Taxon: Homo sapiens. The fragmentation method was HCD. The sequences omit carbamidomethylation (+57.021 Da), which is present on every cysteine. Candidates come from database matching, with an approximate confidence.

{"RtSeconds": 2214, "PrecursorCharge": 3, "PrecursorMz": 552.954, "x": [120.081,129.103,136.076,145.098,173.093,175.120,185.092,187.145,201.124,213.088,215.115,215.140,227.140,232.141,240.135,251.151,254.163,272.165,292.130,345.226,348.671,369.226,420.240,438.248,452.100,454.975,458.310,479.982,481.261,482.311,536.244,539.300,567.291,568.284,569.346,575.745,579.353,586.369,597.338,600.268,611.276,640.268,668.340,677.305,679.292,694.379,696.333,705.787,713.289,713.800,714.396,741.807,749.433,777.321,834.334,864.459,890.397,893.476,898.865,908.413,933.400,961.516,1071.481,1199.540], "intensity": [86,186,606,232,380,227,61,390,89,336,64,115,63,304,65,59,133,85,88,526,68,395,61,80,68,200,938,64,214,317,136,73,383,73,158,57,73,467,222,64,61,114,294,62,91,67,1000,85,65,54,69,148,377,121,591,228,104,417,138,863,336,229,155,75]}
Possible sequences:
1) RPPSEEPDYQLLGR - secure, 99%
Modifications: none | Intensity explained: 59% | Bond coverage: 11 of 13 | Source protein: Inhibitory synaptic factor 2A (INSYN2A, Q6ZSG2) | Measured neutral mass: 1655.840 Da | Residues the ladder does not order: R1-P2, P3-S4
Ions assigned: 136.076 = Y immonium, 175.120 = y1, 185.092 = PS internal, 213.088 = PD internal, 215.115 = y2-NH3, 232.141 = y2, 254.163 = b2, 292.130 = YQ internal, 345.226 = y3, 348.671 = b6^2+, 420.240 = b4-H2O, 438.248 = b4, 458.310 = y4, 481.261 = y8^2+, 536.244 = b9^2+, 567.291 = b5, 569.346 = y5-NH3, 586.369 = y5, 600.268 = b10^2+, 668.340 = a6, 696.333 = b6, 749.433 = y6, 864.459 = y7, 890.397 = b8-H2O, 908.413 = b8, 961.516 = y8, 1071.481 = b9, 1199.540 = b10